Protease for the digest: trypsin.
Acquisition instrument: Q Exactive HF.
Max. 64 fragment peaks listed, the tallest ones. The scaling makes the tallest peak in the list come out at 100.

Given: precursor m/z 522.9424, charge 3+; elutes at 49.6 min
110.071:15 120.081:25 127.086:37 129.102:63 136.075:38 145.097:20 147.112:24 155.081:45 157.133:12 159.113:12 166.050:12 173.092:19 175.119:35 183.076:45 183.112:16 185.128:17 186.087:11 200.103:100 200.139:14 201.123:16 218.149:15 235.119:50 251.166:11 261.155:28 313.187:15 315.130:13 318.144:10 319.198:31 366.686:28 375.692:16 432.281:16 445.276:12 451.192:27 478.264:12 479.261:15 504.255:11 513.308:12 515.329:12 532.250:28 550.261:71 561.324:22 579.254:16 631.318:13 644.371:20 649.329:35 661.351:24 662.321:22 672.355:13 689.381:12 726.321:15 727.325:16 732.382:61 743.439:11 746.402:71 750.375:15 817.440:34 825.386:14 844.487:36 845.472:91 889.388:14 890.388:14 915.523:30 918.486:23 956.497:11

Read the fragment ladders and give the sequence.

Precursor m/z = 522.9424, charge = 3+, neutral mass = 1565.805 Da.

y ions: C-terminus first, starting mass water plus a proton (19.018):
y1 147.112: +128.094 = K
y2 218.149: +71.037 = A
y3 319.198: +101.049 = T
y4 432.281: +113.083 = L/I
y5 561.324: +129.043 = E
y6 689.381: +128.057 = Q
y7 746.402: +57.021 = G
y8 817.440: +71.038 = A
y9 918.486: +101.046 = T
The last y ion falls 648.33 short of MH+, which corresponds to a gap, not read here

b ions, from the N-terminus, starting at a proton (1.007):
b2 235.119: +234.112 = possibly A + Y, or F + S, or H + P
b4 451.192: +216.073 = possibly D + T, or E + S
b5 550.261: +99.069 = V
b6 649.329: +99.068 = V
b7 750.375: +101.046 = T

Together the steps give {234.112}{216.073}VVTAGQELTAK, with each open stretch written as its mass. L = Leu or Ile.

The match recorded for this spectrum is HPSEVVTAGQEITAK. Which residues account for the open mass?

HP accounts for the 234.112 gap (calc. 234.112).
SE accounts for the 216.073 gap (calc. 216.075).
Peptide mass: 1565.805 Da (calculated).

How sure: secure, 99%
Peak identities:
110.071 immonium H
129.102 y1-H2O
147.112 y1
201.123 y2-NH3
218.149 y2
235.119 b2
315.130 int GQE
319.198 y3
366.686 b7-H2O++
375.692 b7++
432.281 y4
451.192 b4
532.250 b5-H2O
550.261 b5
561.324 y5
631.318 b6-H2O
649.329 b6
672.355 y6-NH3
689.381 y6
746.402 y7
750.375 b7
817.440 y8
918.486 y9
Looks chimeric with: KATVELLNR/2 at m/z 522.31, with y1 175.119, b2 200.139, y4 515.329, y5 644.371, y6 743.439, y7 844.487, y8 915.523